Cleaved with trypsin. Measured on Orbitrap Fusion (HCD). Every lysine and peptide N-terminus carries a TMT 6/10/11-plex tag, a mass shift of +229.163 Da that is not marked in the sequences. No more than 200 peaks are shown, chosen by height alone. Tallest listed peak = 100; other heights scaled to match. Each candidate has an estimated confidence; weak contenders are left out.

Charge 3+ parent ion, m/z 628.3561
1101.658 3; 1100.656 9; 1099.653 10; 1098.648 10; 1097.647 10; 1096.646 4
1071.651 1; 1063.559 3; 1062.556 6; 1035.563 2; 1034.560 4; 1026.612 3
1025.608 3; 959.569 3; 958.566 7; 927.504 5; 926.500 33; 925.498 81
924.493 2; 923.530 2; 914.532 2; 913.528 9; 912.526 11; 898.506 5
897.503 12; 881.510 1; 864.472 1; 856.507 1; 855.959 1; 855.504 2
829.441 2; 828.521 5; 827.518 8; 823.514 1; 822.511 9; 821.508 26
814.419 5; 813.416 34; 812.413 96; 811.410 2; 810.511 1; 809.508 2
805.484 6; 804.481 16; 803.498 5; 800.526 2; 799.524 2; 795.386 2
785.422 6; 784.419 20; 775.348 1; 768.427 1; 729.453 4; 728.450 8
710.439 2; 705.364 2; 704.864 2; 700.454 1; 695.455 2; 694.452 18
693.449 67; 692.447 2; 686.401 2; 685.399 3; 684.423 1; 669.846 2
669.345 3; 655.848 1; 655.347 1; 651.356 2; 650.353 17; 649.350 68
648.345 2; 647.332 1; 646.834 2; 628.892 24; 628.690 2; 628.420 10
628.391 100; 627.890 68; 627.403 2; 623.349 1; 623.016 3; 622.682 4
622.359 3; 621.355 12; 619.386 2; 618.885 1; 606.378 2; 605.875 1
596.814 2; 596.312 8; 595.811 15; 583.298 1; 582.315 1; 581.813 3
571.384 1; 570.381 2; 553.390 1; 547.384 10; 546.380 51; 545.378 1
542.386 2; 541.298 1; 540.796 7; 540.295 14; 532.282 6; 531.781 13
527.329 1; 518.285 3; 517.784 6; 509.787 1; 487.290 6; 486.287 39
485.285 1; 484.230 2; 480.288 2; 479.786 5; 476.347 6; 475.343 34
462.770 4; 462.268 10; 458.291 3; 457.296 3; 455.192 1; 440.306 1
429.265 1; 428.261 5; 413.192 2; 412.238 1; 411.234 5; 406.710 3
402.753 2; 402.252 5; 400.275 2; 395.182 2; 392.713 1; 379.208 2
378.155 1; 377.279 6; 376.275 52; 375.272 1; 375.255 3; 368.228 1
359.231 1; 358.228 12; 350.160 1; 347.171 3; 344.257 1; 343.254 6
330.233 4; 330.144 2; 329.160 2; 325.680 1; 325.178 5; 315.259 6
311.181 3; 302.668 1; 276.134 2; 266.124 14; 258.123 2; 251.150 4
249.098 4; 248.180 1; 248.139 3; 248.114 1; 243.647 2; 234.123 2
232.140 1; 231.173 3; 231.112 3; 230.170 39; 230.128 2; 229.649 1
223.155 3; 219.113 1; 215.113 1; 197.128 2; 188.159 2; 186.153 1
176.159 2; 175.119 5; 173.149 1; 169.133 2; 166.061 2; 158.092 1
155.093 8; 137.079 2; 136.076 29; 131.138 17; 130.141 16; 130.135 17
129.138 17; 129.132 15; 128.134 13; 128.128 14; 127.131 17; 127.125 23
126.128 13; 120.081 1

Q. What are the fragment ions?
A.
mz,ion
376.275,y1
475.343,y2
546.380,y3
693.449,y4
821.508,y5
958.566,y6
479.786,y6^2
1071.651,y7
358.228,b1
486.287,b2
649.350,b3
812.413,b4
925.498,b5
1062.556,b6
531.781,b6^2
595.811,b7^2
669.345,b8^2
704.864,b9^2
804.481,y5-NH3
795.386,b4-NH3
330.233,a1
458.291,a2
621.355,a3
784.419,a4
897.503,a5
1034.560,a6
622.682,p-NH3^3
219.113,int(FA)
223.155,int(LH-CO)
248.139,int(QF-CO)
251.150,int(LH)
266.124,int(HQ)
276.134,int(QF)
347.171,int(QFA)
379.208,int(LHQ)
413.192,int(HQF)
455.192,int(QYY)
484.230,int(HQFA)
120.081,immonium F
136.076,immonium Y
230.170,whole tag
126.128,tag reporter
127.125,tag reporter
127.131,tag reporter
128.128,tag reporter
128.134,tag reporter
129.132,tag reporter
129.138,tag reporter
130.135,tag reporter
130.141,tag reporter
131.138,tag reporter
137.079,immonium Y+i
231.173,whole tag+i
359.231,b1+i
377.279,y1+i
476.347,y2+i
480.288,y6^2+i
487.290,b2+i
532.282,b6^2+i
547.384,y3+i
596.312,b7^2+i
596.814,b7^2+2i
622.359,a3+i
623.016,p-NH3^3+i
623.349,p-NH3^3+2i
650.353,b3+i
651.356,b3+2i
669.846,b8^2+i
694.452,y4+i
695.455,y4+2i
705.364,b9^2+i
785.422,a4+i
805.484,y5-NH3+i
813.416,b4+i
814.419,b4+2i
822.511,y5+i
823.514,y5+2i
898.506,a5+i
926.500,b5+i
927.504,b5+2i
959.569,y6+i
1035.563,a6+i
1063.559,b6+i

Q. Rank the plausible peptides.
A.
#1 QQYYLHQFAVK (prob. 0.99)

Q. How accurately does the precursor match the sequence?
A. That is an error of -2.2 ppm, since the calculated m/z is 628.3575.

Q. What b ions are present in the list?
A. b1, b2, b3, b4, b5, b6, b7, b8 and b9.

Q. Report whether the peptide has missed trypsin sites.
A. There are none.

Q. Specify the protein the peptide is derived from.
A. alpha-glucosidase (Mal-A6, A1Z7F1), residues 199 to 209; the same sequence is also encoded elsewhere (other genes: 3).